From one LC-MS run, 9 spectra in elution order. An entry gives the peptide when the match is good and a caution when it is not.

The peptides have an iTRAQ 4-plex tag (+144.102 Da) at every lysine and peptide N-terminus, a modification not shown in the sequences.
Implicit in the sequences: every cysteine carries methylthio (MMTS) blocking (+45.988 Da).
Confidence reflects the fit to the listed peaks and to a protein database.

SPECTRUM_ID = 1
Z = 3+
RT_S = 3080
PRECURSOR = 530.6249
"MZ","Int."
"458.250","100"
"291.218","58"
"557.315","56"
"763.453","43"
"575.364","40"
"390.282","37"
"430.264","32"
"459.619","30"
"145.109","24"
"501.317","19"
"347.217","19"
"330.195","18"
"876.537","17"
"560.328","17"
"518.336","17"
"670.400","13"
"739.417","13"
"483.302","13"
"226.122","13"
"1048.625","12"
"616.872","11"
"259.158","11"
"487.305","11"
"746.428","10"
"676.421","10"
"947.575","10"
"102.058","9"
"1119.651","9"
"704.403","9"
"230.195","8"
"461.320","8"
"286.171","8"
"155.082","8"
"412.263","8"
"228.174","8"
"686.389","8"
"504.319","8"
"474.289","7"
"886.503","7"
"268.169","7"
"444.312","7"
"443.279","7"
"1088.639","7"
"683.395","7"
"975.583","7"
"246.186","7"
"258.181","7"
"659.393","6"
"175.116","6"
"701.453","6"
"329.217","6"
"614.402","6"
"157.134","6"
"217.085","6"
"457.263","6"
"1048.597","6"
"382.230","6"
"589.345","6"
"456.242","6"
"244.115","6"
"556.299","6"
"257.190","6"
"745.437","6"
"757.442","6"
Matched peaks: 291.218 [y1+ +K], 390.282 [y2+ +V], 461.320 [y3+ +A], 518.336 [y4+ +G], 575.364 [y5+ +G], 704.403 [y6+ +E], 330.195 [b2+ +NA], 458.250 [b3+ +Q], 557.315 [b4+ +V], 670.400 [b5+ +L], 757.442 [b6+ +S], 501.317 [y4-NH3+], 686.389 [y6-H2O+], 739.417 [b6-H2O+], 145.109 [cleaved tag]
Possible peptides:
* NAQVLSEEGGAVK (firm, 99%)
Formula: C62[13C]6H116N18[15N]2O23 | Source protein: NAD(P)/FAD-dependent oxidoreductase (DN052_09350, A0A2W1K2S0)

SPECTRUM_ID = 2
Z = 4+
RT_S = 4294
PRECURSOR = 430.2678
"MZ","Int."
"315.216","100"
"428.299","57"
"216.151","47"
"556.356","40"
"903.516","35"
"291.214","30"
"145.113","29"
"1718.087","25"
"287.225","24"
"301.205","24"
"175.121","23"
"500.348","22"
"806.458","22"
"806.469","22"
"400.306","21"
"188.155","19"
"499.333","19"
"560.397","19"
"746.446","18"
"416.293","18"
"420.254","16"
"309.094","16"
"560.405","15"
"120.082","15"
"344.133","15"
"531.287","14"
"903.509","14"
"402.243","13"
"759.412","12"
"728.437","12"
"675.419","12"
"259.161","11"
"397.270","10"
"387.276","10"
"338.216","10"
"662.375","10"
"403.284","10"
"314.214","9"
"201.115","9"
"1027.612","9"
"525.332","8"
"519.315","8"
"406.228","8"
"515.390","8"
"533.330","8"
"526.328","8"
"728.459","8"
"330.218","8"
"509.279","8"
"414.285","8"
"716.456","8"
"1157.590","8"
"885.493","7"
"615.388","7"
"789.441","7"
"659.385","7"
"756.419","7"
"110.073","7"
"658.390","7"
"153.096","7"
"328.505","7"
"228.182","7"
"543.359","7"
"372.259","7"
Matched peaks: 175.121 [y1+ +R], 746.446 [y6+], 301.205 [b1+ +R], 675.419 [b4+ +ARF], 338.216 [b4++], 543.359 [b8++], 658.390 [b4-NH3+], 500.348 [a3+], 1718.087 [precursor+], 120.082 [immonium F]
Possible peptides:
* RARFLALLPYVVR (good, 90%)
Formula: C79[13C]3H136N23[15N]O16 | Source protein: Small ribosomal subunit protein bS18 (rpsR, A0A2W1K2J1)

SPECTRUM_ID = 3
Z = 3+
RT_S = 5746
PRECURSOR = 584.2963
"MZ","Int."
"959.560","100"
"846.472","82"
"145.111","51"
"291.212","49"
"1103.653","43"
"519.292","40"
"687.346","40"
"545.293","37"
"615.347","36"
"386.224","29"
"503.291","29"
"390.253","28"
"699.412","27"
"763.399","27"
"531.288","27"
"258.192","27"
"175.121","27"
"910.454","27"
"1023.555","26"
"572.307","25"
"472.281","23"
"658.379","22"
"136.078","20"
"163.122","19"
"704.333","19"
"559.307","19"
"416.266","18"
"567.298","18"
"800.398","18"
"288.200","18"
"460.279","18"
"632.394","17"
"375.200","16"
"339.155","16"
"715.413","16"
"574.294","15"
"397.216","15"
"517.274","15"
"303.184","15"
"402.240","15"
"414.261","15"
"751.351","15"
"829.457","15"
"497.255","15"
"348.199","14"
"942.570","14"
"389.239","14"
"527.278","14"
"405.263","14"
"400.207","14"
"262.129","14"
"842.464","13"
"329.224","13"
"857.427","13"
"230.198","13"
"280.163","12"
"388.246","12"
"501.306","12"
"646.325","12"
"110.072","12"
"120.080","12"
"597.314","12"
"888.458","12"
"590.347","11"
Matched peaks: 175.121 [y1+ +R], 288.200 [y2+ +I], 402.240 [y3+ +N], 751.351 [y6+ +DM[Oxidation]S], 258.192 [b1+ +I], 329.224 [b2+ +A], 416.266 [b3+ +S], 545.293 [b4+ +E], 658.379 [b5+ +L], 572.307 [y5-CH4SO+], 230.198 [a1+]
Possible peptides:
* IASELQTIDM[Oxidation]SNIR (good, 90%)
Formula: C70[13C]3H127N20[15N]O26S | Source protein: Heterodisulfide reductase subunit B (DN052_09125, A0A2W1K1L8)

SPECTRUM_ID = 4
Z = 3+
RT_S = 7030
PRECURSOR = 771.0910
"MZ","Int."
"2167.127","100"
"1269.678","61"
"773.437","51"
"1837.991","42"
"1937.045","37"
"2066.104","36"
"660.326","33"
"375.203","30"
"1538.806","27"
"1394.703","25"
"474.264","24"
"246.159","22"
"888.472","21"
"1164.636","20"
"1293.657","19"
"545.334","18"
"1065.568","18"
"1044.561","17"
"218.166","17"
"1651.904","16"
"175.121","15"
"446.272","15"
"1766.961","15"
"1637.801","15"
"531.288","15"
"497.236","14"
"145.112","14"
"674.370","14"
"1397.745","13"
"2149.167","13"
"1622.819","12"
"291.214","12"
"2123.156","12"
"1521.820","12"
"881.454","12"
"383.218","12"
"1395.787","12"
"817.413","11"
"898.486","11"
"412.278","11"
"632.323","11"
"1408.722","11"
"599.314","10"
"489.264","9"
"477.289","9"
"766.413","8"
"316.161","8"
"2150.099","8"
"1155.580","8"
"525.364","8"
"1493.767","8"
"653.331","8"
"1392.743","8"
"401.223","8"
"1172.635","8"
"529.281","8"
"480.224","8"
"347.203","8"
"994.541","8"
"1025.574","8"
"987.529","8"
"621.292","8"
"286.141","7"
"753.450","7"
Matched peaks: 175.121 [y1+ +R], 446.272 [y4+ +ISA], 545.334 [y5+ +V], 674.370 [y6+ +E], 773.437 [y7+ +V], 888.472 [y8+ +D], 987.529 [y9+ +V], 1044.561 [y10+ +G], 1172.635 [y11+ +Q], 1269.678 [y12+ +P], 1651.904 [y15+ +LLR], 1837.991 [y17+ +GE], 1937.045 [y18+ +V], 246.159 [b1+ +T], 375.203 [b2+ +E], 474.264 [b3+ +V], 531.288 [b4+ +G], 660.326 [b5+ +E], 1538.806 [b13+], 1766.961 [b15+ +VE], 2066.104 [b18+ +VIS], 316.161 [y3-NH3+], 1155.580 [y11-NH3+], 1408.722 [y13-NH3+], 1025.574 [b8-NH3+], 1521.820 [b13-NH3+], 218.166 [a1+], 347.203 [a2+]
Possible peptides:
* TEVGELLRPQGVDVEVISAR (firm, 99%)
Formula: C97[13C]3H171N28[15N]O33 | Source protein: DNA-directed RNA polymerase subunit alpha (rpoA, A0A2W1K6M9)

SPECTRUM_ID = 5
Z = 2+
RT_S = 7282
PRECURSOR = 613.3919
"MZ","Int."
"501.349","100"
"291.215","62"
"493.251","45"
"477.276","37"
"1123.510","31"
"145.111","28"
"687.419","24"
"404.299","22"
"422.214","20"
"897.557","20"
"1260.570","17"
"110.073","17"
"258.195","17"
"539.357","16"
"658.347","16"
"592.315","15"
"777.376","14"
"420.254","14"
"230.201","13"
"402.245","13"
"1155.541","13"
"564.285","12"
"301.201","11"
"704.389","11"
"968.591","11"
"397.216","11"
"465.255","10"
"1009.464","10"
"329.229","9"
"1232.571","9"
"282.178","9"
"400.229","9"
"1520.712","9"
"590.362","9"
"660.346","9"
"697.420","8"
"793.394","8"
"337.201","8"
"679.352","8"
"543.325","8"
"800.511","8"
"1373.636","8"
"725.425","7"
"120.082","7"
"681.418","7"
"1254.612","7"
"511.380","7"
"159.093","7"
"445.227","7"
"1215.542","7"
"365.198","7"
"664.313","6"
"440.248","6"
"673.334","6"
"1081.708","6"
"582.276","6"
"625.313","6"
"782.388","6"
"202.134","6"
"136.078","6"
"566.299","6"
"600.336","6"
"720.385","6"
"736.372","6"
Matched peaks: 291.215 [y1+ +K], 404.299 [y2+ +L], 501.349 [y3+ +P], 687.419 [y4+ +W], 800.511 [y5+ +L], 897.557 [y6+ +P], 968.591 [y7+ +A], 258.195 [b1+ +I], 329.229 [b2+ +A], 539.357 [b4+ +PL], 230.201 [a1+], 282.178 [APL internal], 159.093 [immonium W]
Possible peptides:
* IAPLWPLK (firm, 99%)
Formula: C56[13C]6H100N12[15N]2O11 | Source protein: Probable inorganic carbon transporter subunit DabA (dabA, B5ERS0)

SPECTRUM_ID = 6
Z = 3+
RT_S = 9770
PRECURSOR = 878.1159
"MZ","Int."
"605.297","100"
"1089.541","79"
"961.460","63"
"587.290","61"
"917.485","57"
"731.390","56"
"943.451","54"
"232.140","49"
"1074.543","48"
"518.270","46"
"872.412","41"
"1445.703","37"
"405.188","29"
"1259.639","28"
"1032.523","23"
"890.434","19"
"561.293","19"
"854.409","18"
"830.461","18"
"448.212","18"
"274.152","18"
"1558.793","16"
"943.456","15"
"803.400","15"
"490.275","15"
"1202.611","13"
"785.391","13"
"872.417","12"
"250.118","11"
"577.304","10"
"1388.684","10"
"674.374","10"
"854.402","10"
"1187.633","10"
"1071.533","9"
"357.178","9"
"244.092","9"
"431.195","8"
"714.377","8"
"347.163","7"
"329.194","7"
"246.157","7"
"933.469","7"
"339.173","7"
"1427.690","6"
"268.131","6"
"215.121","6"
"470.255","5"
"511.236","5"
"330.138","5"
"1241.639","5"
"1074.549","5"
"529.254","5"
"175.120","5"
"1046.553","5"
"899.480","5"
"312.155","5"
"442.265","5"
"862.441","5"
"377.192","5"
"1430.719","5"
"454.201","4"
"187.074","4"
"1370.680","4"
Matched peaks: 175.120 [y1+ +R], 232.140 [y2+ +G], 347.163 [y3+ +D], 448.212 [y4+ +T], 561.293 [y5+ +I], 674.374 [y6+ +L], 731.390 [y7+ +G], 830.461 [y8+ +V], 917.485 [y9+ +S], 1032.523 [y10+ +D], 1089.541 [y11+ +G], 1202.611 [y12+ +L], 1259.639 [y13+ +G], 1388.684 [y14+ +E], 1445.703 [y15+ +G], 1558.793 [y16+ +I], 274.152 [b1+ +E], 405.188 [b2+ +M], 518.270 [b3+ +L], 605.297 [b4+ +S], 803.400 [b6+ +PT], 890.434 [b7+ +S], 961.460 [b8+ +A], 1074.549 [b9+ +I], 1187.633 [b10+ +I], 1430.719 [b13+ +GEG], 330.138 [y3-NH3+], 714.377 [y7-NH3+], 899.480 [y9-H2O+], 1071.533 [y11-H2O+], 1241.639 [y13-H2O+], 1370.680 [y14-H2O+], 1427.690 [y15-H2O+], 587.290 [b4-H2O+], 785.391 [b6-H2O+], 872.417 [b7-H2O+], 943.456 [b8-H2O+], 246.157 [a1+], 377.192 [a2+], 490.275 [a3+], 577.304 [a4+], 862.441 [a7+], 933.469 [a8+], 1046.553 [a9+], 244.092 [GEG internal], 470.255 [PTSAI internal]
Possible peptides:
* EMLSPTSAIIGEGLGDSVGLITDGR (firm, 99%)
Formula: C109[13C]3H190N29[15N]O40S | Source protein: Dihydroxy-acid dehydratase (ilvD-1, B7JB12)

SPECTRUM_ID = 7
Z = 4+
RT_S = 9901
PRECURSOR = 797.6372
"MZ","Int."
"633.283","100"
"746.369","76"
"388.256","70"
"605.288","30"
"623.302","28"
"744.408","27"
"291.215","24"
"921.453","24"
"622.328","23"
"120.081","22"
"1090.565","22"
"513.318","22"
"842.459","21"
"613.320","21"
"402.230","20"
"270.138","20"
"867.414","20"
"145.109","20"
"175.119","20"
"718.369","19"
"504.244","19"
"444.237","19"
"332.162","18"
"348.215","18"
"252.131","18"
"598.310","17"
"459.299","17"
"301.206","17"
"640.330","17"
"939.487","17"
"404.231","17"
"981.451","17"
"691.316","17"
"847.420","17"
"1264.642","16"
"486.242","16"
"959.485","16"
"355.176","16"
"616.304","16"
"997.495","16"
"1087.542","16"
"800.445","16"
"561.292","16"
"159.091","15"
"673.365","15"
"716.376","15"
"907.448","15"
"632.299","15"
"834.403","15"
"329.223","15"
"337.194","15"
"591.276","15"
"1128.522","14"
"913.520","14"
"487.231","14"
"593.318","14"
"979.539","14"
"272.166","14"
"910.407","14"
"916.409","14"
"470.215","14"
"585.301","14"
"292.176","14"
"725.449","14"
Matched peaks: 175.119 [y1+ +R], 640.330 [y5+], 487.231 [y12+++], 916.409 [y14++ +WW], 504.244 [b4+], 746.369 [b6+ +EI], 622.328 [y5-H2O+], 623.302 [y5-NH3+], 910.407 [y8-NH3+], 1128.522 [y18-H2O++], 486.242 [b4-H2O+], 997.495 [b9-H2O+], 120.081 [immonium F], 159.091 [immonium W], 145.109 [cleaved tag]
Possible peptides:
* SQSGEIPATLVEWWEQFQTADHDGRR (tentative, 60%)

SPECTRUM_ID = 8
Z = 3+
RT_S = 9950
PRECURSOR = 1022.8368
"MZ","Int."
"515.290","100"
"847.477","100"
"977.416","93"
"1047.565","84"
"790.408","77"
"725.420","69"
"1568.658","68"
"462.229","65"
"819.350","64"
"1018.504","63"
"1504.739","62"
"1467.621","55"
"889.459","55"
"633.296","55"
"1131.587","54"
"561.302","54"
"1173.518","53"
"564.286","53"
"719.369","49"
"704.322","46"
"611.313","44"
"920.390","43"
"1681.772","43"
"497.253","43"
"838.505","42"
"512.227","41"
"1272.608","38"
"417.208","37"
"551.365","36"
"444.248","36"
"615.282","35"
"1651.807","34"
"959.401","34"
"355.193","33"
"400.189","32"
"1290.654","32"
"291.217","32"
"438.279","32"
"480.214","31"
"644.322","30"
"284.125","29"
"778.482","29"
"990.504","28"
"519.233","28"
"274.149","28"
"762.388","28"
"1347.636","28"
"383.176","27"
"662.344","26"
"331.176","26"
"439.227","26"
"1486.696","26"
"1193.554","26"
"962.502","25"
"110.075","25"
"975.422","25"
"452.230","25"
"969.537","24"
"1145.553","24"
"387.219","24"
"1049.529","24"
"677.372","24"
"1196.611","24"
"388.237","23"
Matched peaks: 291.217 [y1+ +K], 438.279 [y2+ +F], 551.365 [y3+ +L], 778.482 [y5+ +NI], 462.229 [b3+ +TTD], 561.302 [b4+ +V], 662.344 [b5+ +T], 719.369 [b6+ +G], 790.408 [b7+ +A], 889.459 [b8+ +V], 1018.504 [b9+ +E], 1131.587 [b10+ +L], 515.290 [y8-H2O++], 644.322 [b5-H2O+], 284.125 [PEG internal]
Possible peptides:
* TTDVTGAVELPEGVEMVM[Oxidation]PGDNILFK (tentative, 60%)
* TTDVTGAVELPEGVEM[Oxidation]VMPGDNILFK (speculative, 30%)

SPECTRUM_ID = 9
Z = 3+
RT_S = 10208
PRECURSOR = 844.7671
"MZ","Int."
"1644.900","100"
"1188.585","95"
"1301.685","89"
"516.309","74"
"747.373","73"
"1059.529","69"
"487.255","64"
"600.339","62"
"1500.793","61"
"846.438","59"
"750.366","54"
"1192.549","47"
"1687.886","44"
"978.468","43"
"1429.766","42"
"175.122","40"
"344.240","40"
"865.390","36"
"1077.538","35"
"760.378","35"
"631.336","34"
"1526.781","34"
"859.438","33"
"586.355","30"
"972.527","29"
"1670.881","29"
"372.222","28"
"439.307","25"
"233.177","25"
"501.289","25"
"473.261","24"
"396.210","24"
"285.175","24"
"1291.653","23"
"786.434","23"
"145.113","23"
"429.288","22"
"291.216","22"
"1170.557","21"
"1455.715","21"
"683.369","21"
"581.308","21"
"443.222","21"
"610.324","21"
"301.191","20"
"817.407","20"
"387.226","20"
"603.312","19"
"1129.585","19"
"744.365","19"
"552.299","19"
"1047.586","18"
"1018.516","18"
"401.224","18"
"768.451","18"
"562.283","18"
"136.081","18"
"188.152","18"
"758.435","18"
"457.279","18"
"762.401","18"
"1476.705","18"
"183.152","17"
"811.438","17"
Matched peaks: 750.366 [y6+], 865.390 [y7+ +D], 978.468 [y8+ +L], 1077.538 [y9+ +V], 1476.705 [y13+], 487.255 [b3+ +VQD], 600.339 [b4+ +I], 747.373 [b5+ +M[Oxidation]], 846.438 [b6+ +V], 1059.529 [y9-H2O+], 344.240 [a2+]
Possible peptides:
* VQDIM[Oxidation]VPLGQVDVLDFAEVER (firm, 99%)
Formula: C109[13C]3H182N27[15N]O36S | Source protein: CBS domain-containing protein (DN052_15490, A0A2W1KKT3)

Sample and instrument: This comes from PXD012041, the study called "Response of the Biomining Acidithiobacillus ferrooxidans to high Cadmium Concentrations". organism=Acidithiobacillus ferrooxidans ATCC 53993. Experimental condition: strain: ATCC 53993; material: cells; itraq mix: control (114), adapted to 100 mM CdSO4 (115), 60 min shock in 75 mM CdSO4 (116). Digested with trypsin. Instrument | TripleTOF 5600.